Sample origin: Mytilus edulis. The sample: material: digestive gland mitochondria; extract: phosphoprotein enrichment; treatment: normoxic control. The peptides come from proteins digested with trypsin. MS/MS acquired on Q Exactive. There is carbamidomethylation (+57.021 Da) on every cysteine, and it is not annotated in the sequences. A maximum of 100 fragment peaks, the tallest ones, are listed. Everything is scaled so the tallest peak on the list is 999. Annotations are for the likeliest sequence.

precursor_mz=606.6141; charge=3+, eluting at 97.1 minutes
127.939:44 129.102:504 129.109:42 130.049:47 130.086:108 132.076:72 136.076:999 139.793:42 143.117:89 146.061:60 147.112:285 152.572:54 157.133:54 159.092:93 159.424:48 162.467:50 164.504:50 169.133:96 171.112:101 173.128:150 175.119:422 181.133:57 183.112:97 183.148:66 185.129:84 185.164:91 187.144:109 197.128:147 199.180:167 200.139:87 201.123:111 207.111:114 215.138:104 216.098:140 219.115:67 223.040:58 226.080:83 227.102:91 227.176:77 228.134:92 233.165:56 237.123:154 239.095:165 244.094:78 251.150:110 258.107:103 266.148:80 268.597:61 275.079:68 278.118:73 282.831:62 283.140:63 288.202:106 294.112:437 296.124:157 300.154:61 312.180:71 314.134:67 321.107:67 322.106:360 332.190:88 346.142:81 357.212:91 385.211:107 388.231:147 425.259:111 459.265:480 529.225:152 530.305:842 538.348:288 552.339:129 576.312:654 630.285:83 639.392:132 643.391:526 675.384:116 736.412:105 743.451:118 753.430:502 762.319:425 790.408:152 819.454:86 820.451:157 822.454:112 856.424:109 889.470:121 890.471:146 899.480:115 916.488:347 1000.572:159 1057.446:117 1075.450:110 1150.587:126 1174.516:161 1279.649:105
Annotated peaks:
| m/z | ion |
|---|---|
| 175.119 | y1 +R |
| 312.180 | y2 +H |
| 425.259 | y3 +L |
| 538.348 | y4 +L |
| 639.392 | y5 +T |
| 753.430 | y6 +N |
| 916.488 | y7 +Y |
| 1150.587 | y9 +SF |
| 1279.649 | y10 +E |
| 275.079 | b2 +NC |
| 736.412 | y6-17 |
| 899.480 | y7-17 |
| 136.076 | Y immonium |
Peptide call: NCTYESFYNTLLHR
Confidence: 99%
PTMs: only the fixed ones; Formula: C80H116N22O25S; Matched intensity: 23%; Bonds covered: 10 of 13; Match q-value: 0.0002; Protein: Ubiquitin carboxyl-terminal hydrolase (MEDL_25517, A0A8S3S3K4); Position in protein: 656-669; Protein's organism: Mytilus edulis; Precursor neutral mass: 1816.820 Da; Residues whose order the peaks leave open: N1-C2, T3-Y4, S6-F7